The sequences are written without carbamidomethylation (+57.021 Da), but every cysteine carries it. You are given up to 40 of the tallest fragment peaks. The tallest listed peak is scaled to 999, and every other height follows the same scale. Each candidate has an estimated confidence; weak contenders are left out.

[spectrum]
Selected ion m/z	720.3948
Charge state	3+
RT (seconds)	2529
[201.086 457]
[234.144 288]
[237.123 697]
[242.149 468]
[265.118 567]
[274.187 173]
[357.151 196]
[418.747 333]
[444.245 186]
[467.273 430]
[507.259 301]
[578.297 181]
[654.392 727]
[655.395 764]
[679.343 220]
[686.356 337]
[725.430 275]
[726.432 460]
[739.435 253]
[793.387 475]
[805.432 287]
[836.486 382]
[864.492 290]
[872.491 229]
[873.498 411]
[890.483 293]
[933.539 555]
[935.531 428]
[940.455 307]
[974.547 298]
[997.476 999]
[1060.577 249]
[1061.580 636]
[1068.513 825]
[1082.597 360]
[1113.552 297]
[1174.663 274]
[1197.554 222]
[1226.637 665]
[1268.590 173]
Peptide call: GIADELADRTALPPPVVPEAK
Match confidence: 0.90
Close rivals: -
Modifications: none
Formula: C96H159N25O31
Precursor error: -0.4 ppm
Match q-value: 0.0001
Protein match: Uncharacterized protein (CTHT_0054260, G0SBP0)
Residues: 1516-1536
Measured neutral mass: 2158.163 Da
What each peak is:
* 242.149 = b3
* 418.747 = y8^2
* 444.245 = y4
* 467.273 = y9^2
* 739.435 = y7
* 836.486 = y8
* 933.539 = y9
* 1113.552 = b11
* 1226.637 = b12

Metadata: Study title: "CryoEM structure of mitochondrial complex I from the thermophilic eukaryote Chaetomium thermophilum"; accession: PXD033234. The sample analysed here came from Thermochaetoides thermophila. The sample: material: purified mitochondrial complex I. enzyme=trypsin. Precursors were fragmented using HCD; instrument: Orbitrap Fusion Lumos.